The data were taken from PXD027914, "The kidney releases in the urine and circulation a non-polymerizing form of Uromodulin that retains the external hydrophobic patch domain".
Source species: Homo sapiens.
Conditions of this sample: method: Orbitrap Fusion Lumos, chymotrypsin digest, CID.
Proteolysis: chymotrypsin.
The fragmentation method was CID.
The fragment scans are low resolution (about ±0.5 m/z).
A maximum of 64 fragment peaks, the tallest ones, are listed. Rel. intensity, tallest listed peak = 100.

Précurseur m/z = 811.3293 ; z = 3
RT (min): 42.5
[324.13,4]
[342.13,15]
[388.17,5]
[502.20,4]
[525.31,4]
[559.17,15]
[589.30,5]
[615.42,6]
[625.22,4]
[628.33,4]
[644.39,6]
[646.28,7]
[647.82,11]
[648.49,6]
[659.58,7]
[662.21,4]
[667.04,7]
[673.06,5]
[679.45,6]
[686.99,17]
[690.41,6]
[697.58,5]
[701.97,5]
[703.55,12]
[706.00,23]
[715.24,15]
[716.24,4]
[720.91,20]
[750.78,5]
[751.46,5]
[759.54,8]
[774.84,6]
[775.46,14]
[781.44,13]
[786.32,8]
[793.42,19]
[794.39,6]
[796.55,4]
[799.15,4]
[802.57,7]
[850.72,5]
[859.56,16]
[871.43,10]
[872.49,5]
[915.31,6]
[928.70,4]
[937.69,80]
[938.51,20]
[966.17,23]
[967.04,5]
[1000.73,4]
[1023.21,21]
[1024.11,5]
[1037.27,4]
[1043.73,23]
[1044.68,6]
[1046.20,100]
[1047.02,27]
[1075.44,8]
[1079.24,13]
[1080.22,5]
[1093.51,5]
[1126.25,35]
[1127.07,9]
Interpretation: DC[Carbamidomethyl]APDKAITQEQC[Carbamidomethyl]EARGC[Carbamidomethyl]C[Carbamidomethyl]Y, confident
Mods: carbamidomethylation on C2, carbamidomethylation on C13, carbamidomethylation on C18 and carbamidomethylation on C19; Elemental formula: C95H150N30O37S4; Mass error: -0.0 ppm; Matched intensity: 53%; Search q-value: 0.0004; Protein match: Lysosomal alpha-glucosidase (GAA, P10253); Position in protein: 91-110; Precursor neutral mass: 2430.966 Da; Residues the ladder does not order: D1-C2, P4-I8, T9-E11, R16-G17
Marked peaks:
- b18^2, 1046.20
- y15^2 or b16^2, 937.69
- b19^2, 1126.25
- b17^2, 966.17
- y17^2, 1043.73
- b15^2, 859.56
- y4 or b5, 559.17
- y5, 715.24
- y2, 342.13
- y12^2, 781.44
- y18^2, 1079.24
- b8, 871.43
- y6, 786.32
- y8, 1075.44
- y7, 915.31
- b12^2, 679.45
- b11^2, 615.42
- b8 iso1, 872.49
- y5 iso1, 716.24
- y3, 502.20
- y2-H2O, 324.13